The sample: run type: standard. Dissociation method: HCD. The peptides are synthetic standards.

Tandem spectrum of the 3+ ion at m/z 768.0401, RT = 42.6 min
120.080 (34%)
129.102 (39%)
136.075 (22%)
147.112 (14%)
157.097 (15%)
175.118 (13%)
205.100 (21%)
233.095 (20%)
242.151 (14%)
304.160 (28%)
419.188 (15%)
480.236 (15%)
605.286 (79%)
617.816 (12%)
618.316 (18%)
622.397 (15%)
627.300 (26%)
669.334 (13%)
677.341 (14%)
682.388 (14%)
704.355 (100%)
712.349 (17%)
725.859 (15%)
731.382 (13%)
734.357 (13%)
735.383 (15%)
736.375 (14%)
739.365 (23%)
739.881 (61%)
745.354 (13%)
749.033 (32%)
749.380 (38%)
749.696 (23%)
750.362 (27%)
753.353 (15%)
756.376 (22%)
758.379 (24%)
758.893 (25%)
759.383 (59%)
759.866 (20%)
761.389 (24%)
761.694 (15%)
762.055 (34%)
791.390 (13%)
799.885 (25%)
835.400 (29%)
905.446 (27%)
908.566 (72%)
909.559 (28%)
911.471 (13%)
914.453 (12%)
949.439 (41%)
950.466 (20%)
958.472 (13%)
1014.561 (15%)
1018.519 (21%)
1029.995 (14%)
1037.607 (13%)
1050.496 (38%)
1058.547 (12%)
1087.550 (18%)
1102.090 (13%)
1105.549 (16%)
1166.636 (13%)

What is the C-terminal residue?
Arginine (R).

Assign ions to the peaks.
120.080 = Imm-F | 175.118 = y1 | 205.100 = a2 | 233.095 = b2 | 304.160 = y2 | 419.188 = y3 | 605.286 = y5 | 617.816 = b11-H2O²⁺ | 677.341 = b12²⁺ | 704.355 = y6 | 725.859 = b13-NH3²⁺ | 734.357 = b13²⁺ | 756.376 = y13²⁺ | 791.390 = b7 | 799.885 = b14²⁺ | 835.400 = y7 | 905.446 = b8 | 914.453 = y16²⁺ | 949.439 = y8 | 1018.519 = b9 | 1050.496 = y9 | 1087.550 = b10-H2O | 1105.549 = b10

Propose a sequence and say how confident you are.
TMELKSTNISFTNMVSVDER
Confidence: firm, 99%